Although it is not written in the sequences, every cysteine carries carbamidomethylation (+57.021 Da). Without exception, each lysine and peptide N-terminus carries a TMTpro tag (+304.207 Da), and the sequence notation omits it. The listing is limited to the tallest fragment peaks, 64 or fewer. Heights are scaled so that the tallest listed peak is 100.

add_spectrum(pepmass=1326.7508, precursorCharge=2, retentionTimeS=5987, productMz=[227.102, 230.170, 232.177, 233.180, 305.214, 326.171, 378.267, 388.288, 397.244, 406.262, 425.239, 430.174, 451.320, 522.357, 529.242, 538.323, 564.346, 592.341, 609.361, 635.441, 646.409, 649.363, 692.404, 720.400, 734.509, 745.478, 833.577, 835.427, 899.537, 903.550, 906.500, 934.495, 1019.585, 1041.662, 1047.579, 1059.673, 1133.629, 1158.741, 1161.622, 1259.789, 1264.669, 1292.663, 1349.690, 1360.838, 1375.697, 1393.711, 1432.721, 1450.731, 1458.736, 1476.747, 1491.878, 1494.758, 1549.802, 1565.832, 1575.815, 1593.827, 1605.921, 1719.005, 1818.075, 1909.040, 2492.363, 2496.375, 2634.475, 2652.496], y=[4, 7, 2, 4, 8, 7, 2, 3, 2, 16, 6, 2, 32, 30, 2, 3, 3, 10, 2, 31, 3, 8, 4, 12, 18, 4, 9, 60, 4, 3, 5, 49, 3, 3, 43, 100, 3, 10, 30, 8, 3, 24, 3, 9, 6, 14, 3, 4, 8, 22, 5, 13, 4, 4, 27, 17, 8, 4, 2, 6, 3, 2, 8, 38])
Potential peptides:
* TWGADVINMTTVPEVVLAK | almost certain
Mods: only the fixed ones | Chemical formula: C108[13C]14H200N24[15N]4O34S | Theoretical neutral mass: 2651.4854 Da | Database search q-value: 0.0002 | Source protein: S-methyl-5'-thioadenosine phosphorylase (Mtap, Q7TP15) | Location: 271-289 | Order not fixed by the main ion series: P13-E14
Peak labels: internal PE (227.10) | tag ion (305.21) | internal VPE (326.17) | a1 (378.27) | b1 (406.26) | internal VPEV (425.24) | internal WGAD (430.17) | y1 (451.32) | y2 (522.36) | internal PEVVL (538.32) | a2 (564.35) | b2 (592.34) | internal PEVVLA (609.36) | y3 (635.44) | b3 (649.36) | a4 (692.40) | b4 (720.40) | y4 (734.51) | y5 (833.58) | b5 (835.43) | a6 (906.50) | b6 (934.50) | a7 (1019.59) | y7-H2O (1041.66) | b7 (1047.58) | y7 (1059.67) | a8 (1133.63) | y8 (1158.74) | b8 (1161.62) | y9 (1259.79) | a9 (1264.67) | b9 (1292.66) | y10 (1360.84) | b10-H2O (1375.70) | b10 (1393.71) | b11-H2O (1476.75) | y11 (1491.88) | b11 (1494.76) | a12 (1565.83) | b12-H2O (1575.82) | b12 (1593.83) | y12 (1605.92) | y13 (1719.01) | y14 (1818.08) | precursor (2652.50)

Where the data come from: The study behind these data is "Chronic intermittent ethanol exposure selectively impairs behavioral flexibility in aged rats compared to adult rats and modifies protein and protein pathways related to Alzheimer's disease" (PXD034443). Taxonomy: Rattus norvegicus. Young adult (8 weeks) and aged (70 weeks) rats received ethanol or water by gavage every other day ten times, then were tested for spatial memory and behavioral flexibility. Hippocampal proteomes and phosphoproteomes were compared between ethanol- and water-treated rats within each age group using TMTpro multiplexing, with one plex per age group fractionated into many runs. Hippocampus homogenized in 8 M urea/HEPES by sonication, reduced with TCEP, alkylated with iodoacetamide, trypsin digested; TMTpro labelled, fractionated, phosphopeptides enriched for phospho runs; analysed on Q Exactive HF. Conditions of this sample: material: hippocampus; time: aged (70 weeks old at start); tmt mix: ethanol gavage and water gavage rats; fraction: 11. The sample was digested using trypsin. Instrument used: Q Exactive HF.